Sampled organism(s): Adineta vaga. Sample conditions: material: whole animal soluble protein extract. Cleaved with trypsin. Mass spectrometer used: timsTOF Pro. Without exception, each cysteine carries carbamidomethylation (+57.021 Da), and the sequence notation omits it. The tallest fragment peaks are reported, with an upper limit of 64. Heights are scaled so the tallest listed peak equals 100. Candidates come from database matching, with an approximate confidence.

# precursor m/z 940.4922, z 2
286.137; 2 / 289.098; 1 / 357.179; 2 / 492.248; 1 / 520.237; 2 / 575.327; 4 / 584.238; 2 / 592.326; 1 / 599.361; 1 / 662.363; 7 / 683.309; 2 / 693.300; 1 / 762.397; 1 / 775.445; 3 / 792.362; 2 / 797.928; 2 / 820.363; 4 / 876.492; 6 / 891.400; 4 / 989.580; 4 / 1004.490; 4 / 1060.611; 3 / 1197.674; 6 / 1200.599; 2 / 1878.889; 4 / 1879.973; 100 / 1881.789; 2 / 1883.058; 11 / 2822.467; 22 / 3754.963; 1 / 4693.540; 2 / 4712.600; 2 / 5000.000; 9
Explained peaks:
575.327	y5
662.363	y6
775.445	y7
876.492	y8
989.580	y9
1060.611	y10
1197.674	y11
762.397	y13++
797.928	y14++
286.137	b3
357.179	b4
520.237	b5
683.309	b6
820.363	b7
891.400	b8
1004.490	b9
1200.599	b11-H2O
492.248	a5
1879.973	parent
Candidate: AVDAYYHALTLSPGFVR, near certain
Modifications: none
Formula: C88H130N22O24
Theoretical neutral mass: 1878.9628 Da
Precursor error: +3.7 ppm
Matched intensity: 72%